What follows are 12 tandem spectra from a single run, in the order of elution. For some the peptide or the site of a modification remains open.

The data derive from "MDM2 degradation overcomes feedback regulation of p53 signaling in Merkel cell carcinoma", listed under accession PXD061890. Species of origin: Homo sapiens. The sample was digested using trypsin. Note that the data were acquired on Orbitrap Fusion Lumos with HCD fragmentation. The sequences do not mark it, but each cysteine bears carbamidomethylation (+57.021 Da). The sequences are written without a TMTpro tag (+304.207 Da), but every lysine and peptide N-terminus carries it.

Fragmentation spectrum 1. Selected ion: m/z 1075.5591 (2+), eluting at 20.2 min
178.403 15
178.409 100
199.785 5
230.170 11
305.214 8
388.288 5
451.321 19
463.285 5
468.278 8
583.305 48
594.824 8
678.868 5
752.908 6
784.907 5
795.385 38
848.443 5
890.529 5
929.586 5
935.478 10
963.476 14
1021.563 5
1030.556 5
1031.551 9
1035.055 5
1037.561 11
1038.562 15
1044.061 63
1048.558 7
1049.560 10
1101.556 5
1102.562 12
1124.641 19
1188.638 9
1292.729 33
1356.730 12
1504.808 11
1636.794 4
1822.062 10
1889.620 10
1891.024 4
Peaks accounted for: 305.214 whole tag; 451.321 y1; 463.285 b2; 848.443 b5; 935.478 b6; 1030.556 b7-H2O; 1031.551 b7-H2O iso1; 1037.561 y6-CH4SO; 1038.562 y6-CH4SO iso1; 1048.558 b7; 1049.560 b7 iso1; 1101.556 y6; 1102.562 y6 iso1
Best hit: SAQQESLPYNM(ox)EK selected as M+1 (likely)

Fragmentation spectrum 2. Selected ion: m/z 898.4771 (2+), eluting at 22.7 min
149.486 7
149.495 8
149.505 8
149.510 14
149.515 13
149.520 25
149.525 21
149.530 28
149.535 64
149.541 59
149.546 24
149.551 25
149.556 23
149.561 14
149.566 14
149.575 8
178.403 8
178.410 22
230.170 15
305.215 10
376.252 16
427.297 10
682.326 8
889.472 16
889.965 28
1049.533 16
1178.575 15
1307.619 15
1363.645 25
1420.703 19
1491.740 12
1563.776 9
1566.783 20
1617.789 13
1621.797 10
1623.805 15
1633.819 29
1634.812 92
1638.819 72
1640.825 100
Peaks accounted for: 305.215 whole tag; 376.252 b1; 889.472 precursor-H2O 2+; 889.965 precursor-NH3 2+; 1178.575 y7; 1307.619 y8; 1420.703 y9
Best hit: AIEENNNFSK with a sodium ion in place of a proton (+21.982 Da) (unlocalised) (unlikely); or ALEENNNFSK with a sodium ion in place of a proton (+21.982 Da) (unlocalised) (unlikely)

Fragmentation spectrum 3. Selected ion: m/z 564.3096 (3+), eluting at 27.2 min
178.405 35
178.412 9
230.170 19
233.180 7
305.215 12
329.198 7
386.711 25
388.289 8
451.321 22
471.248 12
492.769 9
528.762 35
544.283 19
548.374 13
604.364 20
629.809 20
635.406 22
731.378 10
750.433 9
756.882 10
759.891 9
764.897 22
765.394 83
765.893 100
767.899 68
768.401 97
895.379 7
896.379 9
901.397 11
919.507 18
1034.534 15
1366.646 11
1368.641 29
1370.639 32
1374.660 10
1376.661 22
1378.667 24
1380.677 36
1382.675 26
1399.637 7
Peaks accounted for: 305.215 whole tag; 386.711 y4 2+; 451.321 y1; 544.283 y7 2+; 548.374 y2; 604.364 b3; 635.406 y3; 919.507 b6
Best hit: GLEVTDDSPK with a sodium ion in place of a proton (+21.982 Da); the site is not settled (possible)

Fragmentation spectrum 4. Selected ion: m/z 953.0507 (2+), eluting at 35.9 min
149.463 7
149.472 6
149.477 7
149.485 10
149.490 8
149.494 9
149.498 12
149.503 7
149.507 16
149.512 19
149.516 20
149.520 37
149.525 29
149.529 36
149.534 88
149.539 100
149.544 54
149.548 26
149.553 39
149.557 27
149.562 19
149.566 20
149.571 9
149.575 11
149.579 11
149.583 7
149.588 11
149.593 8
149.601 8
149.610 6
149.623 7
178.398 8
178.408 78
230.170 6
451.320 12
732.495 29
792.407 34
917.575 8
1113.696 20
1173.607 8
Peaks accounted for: 451.320 y1; 732.495 y4; 792.407 b5; 917.575 y6; 1113.696 y8; 1173.607 b9
Best hit: GESVDPVGQPALK (possible)

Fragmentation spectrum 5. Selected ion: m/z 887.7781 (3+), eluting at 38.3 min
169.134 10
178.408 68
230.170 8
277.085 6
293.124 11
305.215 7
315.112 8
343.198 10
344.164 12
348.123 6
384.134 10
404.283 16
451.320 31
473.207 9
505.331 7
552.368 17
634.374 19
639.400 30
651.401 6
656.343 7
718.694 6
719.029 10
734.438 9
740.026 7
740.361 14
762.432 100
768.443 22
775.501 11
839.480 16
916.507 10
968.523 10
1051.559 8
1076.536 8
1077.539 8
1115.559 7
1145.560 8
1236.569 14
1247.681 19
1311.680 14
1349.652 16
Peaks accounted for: 277.085 int M(ox)E; 305.215 whole tag; 315.112 int PGC; 344.164 int PVM(ox); 348.123 int M(ox)EA; 404.283 b1; 451.320 y1; 473.207 int PVM(ox)E; 505.331 b2; 552.368 y2; 634.374 b3; 639.400 y3; 656.343 y9 2+; 734.438 a4; 762.432 b4; 768.443 y4; 839.480 y5; 916.507 b6; 968.523 y6; 1051.559 y7-CH4SO; 1076.536 b7; 1077.539 b7 iso1; 1115.559 y7; 1236.569 b8; 1247.681 y9-CH4SO; 1311.680 y9; 1349.652 b9
Best hit: VTEQPGCCLPVM(ox)EAESTK selected as M+1 (confident)
Explained intensity: 71%; Backbone bonds with an ion: 15 of 17

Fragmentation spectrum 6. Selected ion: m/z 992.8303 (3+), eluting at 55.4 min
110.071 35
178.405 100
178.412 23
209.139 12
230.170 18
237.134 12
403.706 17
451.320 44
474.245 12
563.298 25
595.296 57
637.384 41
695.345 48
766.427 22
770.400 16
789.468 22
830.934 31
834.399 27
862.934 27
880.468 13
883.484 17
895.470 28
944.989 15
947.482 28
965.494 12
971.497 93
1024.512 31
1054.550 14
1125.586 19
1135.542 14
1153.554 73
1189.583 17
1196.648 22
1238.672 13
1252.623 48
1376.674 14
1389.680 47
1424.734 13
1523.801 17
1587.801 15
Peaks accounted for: 110.071 imm. H; 209.139 int VH-CO; 237.134 int VH; 451.320 y1; 637.384 y3; 695.345 y9 2+; 766.427 y4; 770.400 b5-CH4SO; 834.399 b5; 862.934 b14 2+; 883.484 b6-CH4SO; 895.470 y5; 947.482 b6; 971.497 precursor-CH4SO 3+; 1024.512 y6; 1054.550 b8-CH4SO; 1125.586 b9-CH4SO; 1135.542 y7-H2O; 1153.554 y7; 1189.583 b9; 1238.672 b10-CH4SO; 1252.623 y8; 1389.680 y9; 1424.734 b12-CH4SO; 1523.801 b13-CH4SO; 1587.801 b13
Best hit: M(ox)EN(-nh3)GVLGNALEGVHVEEEEGEK (likely)

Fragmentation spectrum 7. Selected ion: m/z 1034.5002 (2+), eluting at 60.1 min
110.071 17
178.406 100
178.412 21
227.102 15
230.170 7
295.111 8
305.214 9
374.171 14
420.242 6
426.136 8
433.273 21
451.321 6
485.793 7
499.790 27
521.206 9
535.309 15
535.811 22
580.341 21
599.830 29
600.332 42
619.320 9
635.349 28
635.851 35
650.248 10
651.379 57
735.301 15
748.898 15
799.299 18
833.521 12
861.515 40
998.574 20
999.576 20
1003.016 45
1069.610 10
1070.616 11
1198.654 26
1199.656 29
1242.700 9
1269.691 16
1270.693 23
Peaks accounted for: 110.071 imm. H; 305.214 whole tag; 374.171 int PEF; 426.136 y3; 433.273 b1; 521.206 int PEFM(ox); 535.309 b7 2+; 580.341 b2; 599.830 b8 2+; 600.332 b8 2+ iso1; 619.320 int PIHAEA; 635.349 b9 2+; 635.851 b9 2+ iso1; 650.248 int PEFM(ox)E; 651.379 b3; 735.301 y6-CH4SO; 799.299 y6; 833.521 a5; 861.515 b5; 998.574 b6; 999.576 b6 iso1; 1069.610 b7; 1070.616 b7 iso1; 1198.654 b8; 1199.656 b8 iso1; 1269.691 b9; 1270.693 b9 iso1
Best hit: QFAPIHAEAPEFM(ox)EM (probable); or QFAPIHAEAPEFMEM(ox) (unlikely)
Mass error: +4.5 ppm; Explained intensity: 66%; Backbone bonds with an ion: 9 of 14; Specificity: one end was not made by the enzyme

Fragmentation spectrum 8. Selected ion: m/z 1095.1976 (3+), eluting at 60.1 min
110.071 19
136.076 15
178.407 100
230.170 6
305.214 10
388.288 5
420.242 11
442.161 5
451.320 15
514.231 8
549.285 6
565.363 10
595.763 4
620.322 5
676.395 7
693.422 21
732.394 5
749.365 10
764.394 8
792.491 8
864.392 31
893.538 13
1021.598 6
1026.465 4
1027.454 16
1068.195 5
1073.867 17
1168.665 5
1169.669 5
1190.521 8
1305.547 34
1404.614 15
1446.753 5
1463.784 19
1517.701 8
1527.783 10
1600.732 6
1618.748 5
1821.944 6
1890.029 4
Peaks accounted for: 110.071 imm. H; 136.076 imm. Y; 305.214 whole tag; 420.242 b1; 442.161 int DYY; 451.320 y1; 549.285 b2; 565.363 y2; 620.322 b3; 676.395 y3-NH3; 693.422 y3; 732.394 y10-CH4SO 2+; 749.365 b4; 764.394 y10 2+; 792.491 y4; 864.392 b5; 893.538 y5; 1021.598 y6; 1027.454 b6; 1168.665 y7; 1169.669 y7 iso1; 1190.521 b7; 1305.547 b8; 1404.614 b9; 1463.784 y10-CH4SO; 1517.701 b10; 1527.783 y10; 1600.732 b11-H2O; 1618.748 b11
Best hit: DEAEDYYDVITHPM(ox)DFQTVQNK selected as M+1 (probable)
Explained intensity: 67%; Backbone bonds with an ion: 19 of 21

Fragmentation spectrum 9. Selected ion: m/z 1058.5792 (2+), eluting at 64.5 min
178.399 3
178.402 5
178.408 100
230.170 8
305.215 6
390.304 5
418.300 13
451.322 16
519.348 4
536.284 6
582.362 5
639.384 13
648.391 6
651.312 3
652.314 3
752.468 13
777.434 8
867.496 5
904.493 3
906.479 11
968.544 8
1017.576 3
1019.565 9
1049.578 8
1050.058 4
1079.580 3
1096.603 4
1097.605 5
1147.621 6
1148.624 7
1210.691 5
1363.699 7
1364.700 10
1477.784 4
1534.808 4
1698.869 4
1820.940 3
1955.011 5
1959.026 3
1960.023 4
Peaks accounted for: 305.215 whole tag; 390.304 a1; 418.300 b1; 451.322 y1; 519.348 b2; 582.362 y2; 639.384 y3; 648.391 b3; 752.468 y4; 777.434 b4; 867.496 y5; 906.479 b5; 968.544 y6; 1019.565 b6; 1049.578 precursor-NH3 2+; 1079.580 y7-NH3; 1096.603 y7; 1097.605 y7 iso1; 1147.621 b7; 1148.624 b7 iso1; 1363.699 b9; 1364.700 b9 iso1
Best hit: LTEEELQTDLGMK selected as M+1 (confident)
Explained intensity: 50%; Backbone bonds with an ion: 12 of 12

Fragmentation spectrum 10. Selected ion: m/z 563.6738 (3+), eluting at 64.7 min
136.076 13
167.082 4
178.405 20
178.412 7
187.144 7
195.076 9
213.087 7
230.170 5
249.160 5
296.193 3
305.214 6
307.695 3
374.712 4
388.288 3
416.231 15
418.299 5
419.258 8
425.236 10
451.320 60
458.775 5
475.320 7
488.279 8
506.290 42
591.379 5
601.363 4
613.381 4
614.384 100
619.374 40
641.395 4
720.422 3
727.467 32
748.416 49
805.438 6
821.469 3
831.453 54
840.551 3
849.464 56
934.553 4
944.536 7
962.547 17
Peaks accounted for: 136.076 imm. Y; 305.214 whole tag; 307.695 y2 2+; 419.258 b1; 451.320 y1; 488.279 b2-H2O; 506.290 b2; 591.379 a3; 601.363 b3-H2O; 614.384 y2; 619.374 b3; 720.422 a4; 727.467 y3; 748.416 b4; 821.469 a5; 831.453 b5-H2O; 840.551 y4; 849.464 b5; 934.553 a6; 944.536 b6-H2O; 962.547 b6
Best hit: NSLETLLYK (confident)
Mass error: -0.6 ppm; Explained intensity: 80%; Backbone bonds with an ion: 8 of 8

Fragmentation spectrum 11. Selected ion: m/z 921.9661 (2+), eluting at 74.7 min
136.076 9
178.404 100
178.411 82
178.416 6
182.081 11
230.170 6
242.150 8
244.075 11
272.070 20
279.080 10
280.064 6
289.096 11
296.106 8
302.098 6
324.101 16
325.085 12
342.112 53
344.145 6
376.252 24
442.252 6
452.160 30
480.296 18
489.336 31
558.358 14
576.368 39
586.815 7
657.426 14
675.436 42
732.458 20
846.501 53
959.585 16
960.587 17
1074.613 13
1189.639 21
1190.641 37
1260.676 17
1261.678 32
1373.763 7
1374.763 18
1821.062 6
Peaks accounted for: 136.076 imm. Y; 182.081 y1; 242.150 int LQ; 289.096 int QC; 302.098 int DDA; 324.101 y2-H2O; 342.112 y2; 344.145 int IDD; 376.252 b1; 452.160 y3-H2O; 489.336 b2; 558.358 b3-H2O; 576.368 b3; 657.426 b4-H2O; 675.436 b4; 732.458 b5; 846.501 b6; 959.585 b7; 960.587 b7 iso1; 1074.613 b8; 1189.639 b9; 1260.676 b10; 1373.763 b11
Best hit: ALSVGNIDDALQCY (confident)
Mass error: +1.2 ppm; Explained intensity: 55%; Backbone bonds with an ion: 13 of 13; Specificity: one end was not made by the enzyme

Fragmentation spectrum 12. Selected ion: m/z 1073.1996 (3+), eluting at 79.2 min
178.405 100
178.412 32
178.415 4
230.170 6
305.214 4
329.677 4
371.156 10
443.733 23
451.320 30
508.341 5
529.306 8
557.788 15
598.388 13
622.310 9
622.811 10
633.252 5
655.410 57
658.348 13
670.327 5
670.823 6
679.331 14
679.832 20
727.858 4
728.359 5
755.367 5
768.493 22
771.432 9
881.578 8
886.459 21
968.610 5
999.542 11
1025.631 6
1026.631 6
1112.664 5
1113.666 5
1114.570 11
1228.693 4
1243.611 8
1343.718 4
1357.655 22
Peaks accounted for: 305.214 whole tag; 329.677 b3 2+; 371.156 int PASD; 443.733 b5 2+; 451.320 y1; 529.306 b2; 557.788 b7 2+; 598.388 y2; 622.310 b8 2+; 622.811 b8 2+ iso1; 633.252 int PASDFD; 655.410 y3; 658.348 b3; 670.327 b9-H2O 2+; 670.823 b9-NH3 2+; 679.331 b9 2+; 679.832 b9 2+ iso1; 727.858 b10 2+; 728.359 b10 2+ iso1; 768.493 y4; 771.432 b4; 881.578 y5; 886.459 b5; 968.610 y6; 999.542 b6; 1025.631 y7; 1026.631 y7 iso1; 1112.664 y8; 1113.666 y8 iso1; 1114.570 b7; 1243.611 b8; 1357.655 b9
Best hit: SHELDIDENPASDFDDSGSLLGFK selected as M+1 (confident)
Explained intensity: 71%; Backbone bonds with an ion: 17 of 23